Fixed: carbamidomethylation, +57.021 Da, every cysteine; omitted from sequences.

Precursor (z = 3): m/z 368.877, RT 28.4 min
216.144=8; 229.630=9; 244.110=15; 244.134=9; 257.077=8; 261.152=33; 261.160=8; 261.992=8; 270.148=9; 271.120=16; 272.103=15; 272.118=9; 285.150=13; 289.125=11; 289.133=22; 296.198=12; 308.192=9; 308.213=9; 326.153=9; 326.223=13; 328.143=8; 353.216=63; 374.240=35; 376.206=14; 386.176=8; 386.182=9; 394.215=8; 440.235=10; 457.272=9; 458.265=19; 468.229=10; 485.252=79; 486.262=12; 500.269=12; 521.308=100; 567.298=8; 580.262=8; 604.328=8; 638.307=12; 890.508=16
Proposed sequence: CKPVVFINK [0.99]
Mods: only the fixed ones | Share of listed intensity explained: 51% | Bond coverage: 6 of 8 | Protein match: Elongation factor 2 (NEF87_001175, A0ABY6HN09) | Protein's organism: Candidatus Lokiarchaeum | Observed mass: 1103.609 Da | Residues the ladder does not order: C1-K2, N8-K9
Interpreted peaks: 244.13 (y2-NH3); 261.15 (y2); 261.16 (y4++); 271.12 (b2-H2O); 272.10 (b2-NH3); 289.13 (b2); 296.20 (int(PVV)); 374.24 (y3); 386.18 (b3); 468.23 (b4-NH3); 485.25 (b4); 521.31 (y4); 567.30 (b5-NH3)

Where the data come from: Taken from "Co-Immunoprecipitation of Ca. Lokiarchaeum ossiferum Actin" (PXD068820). The origin of the sample is Candidatus Lokiarchaeum ossiferum. The sample: material: formaldehyde-crosslinked cell lysate; treatment: IgG beads (control); extract: immunoprecipitation, on-bead digest. Proteins were cut into peptides with trypsin. The experiment used timsTOF HT as its mass spectrometer.